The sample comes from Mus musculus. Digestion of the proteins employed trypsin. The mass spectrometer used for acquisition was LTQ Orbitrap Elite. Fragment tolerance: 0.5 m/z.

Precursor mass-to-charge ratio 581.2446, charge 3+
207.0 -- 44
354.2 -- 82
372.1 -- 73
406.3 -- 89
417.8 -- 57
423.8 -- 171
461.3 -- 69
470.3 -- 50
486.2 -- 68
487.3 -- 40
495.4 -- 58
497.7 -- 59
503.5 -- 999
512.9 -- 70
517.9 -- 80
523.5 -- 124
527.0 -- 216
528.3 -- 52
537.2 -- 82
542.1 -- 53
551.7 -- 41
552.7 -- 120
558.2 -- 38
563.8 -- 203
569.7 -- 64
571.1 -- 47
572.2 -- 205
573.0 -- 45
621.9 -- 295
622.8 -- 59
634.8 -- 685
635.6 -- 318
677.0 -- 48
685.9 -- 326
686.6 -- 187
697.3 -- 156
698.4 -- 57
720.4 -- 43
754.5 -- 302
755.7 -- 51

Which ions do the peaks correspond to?
a(2): 207.0
b(3)-H2O: 354.2
b(3): 372.1
y(3): 406.3
y(6)++: 417.8
y(11)+++: 503.5
b(8)++ or b(12)+++: 523.5
y(4): 537.2
y(9)++: 621.9
y(10)++: 685.9
y(5): 697.3
y(5) isotope: 698.4
y(11)++: 754.5

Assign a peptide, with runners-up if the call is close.
SFHKTC[Carbamidomethyl]FHC[Carbamidomethyl]MAC[Carbamidomethyl]R (prob. 99%)

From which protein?
Cysteine and glycine-rich protein 3 (Csrp3, P50462), residues 29 to 41.

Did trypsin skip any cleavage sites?
Yes: after K4 (1 in all).

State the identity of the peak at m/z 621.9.
m/z 621.9 is due to y(9)++, that is, the last 9 residues (TCFHCMACR), charge 2+.